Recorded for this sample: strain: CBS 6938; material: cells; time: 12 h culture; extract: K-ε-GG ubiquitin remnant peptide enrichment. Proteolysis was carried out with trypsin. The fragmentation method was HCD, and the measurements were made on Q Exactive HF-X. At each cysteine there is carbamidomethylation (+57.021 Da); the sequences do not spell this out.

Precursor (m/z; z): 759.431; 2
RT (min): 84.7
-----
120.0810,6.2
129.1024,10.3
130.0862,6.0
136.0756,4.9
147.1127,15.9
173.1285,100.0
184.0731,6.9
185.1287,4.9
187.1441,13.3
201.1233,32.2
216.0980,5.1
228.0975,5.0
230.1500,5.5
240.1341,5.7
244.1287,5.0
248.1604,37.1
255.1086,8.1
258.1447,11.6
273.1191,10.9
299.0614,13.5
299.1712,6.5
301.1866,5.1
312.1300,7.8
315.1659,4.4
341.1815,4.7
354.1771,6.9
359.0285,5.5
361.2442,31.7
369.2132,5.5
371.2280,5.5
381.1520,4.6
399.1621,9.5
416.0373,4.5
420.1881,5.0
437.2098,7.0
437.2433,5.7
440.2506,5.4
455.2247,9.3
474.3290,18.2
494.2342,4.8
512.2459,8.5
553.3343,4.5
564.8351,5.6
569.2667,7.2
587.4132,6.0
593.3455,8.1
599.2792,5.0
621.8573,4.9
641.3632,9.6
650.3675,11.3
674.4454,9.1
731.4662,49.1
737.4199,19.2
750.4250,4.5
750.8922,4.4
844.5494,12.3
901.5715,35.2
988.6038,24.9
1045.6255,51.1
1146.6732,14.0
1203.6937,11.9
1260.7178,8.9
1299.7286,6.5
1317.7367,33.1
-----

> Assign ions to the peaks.
147.1127 (y1 +K), 248.1604 (y2 +T), 361.2442 (y3 +L), 474.3290 (y4 +L), 587.4132 (y5 +L), 674.4454 (y6 +S), 731.4662 (y7 +G), 844.5494 (y8 +L), 901.5715 (y9 +G), 988.6038 (y10 +S), 1045.6255 (y11 +G), 1146.6732 (y12 +T), 1203.6937 (y13 +G), 1260.7178 (y14 +G), 1317.7367 (y15 +G), 201.1233 (b2 +SL), 258.1447 (b3 +G), 315.1659 (b4 +G), 129.1024 (y1-18), 130.0862 (y1-17), 564.8351 (y12-18^2), 593.3455 (y13-18^2), 621.8573 (y14-18^2), 1299.7286 (y15-18), 650.3675 (y15-18^2), 240.1341 (b3-18), 354.1771 (b5-18), 455.2247 (b6-18), 512.2459 (b7-18), 599.2792 (b8-18), 173.1285 (a2), 230.1500 (a3), 750.4250 (p-18^2), 216.0980 (internal-GGT), 273.1191 (internal-GGGT), 371.2280 (internal-LGSL)

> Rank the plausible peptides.
SLGGGTGSGLGSLLLTK (0.99)

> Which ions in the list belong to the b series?
b2, b3 and b4.

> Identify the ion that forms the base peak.
For m/z 173.1285, the assignment is a2: the first 2 residues (SL), charge 1+, minus CO.

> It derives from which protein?
Tubulin beta chain (A0A0F7SGW2), residues 128 to 144.

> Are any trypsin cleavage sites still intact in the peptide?
The peptide contains none.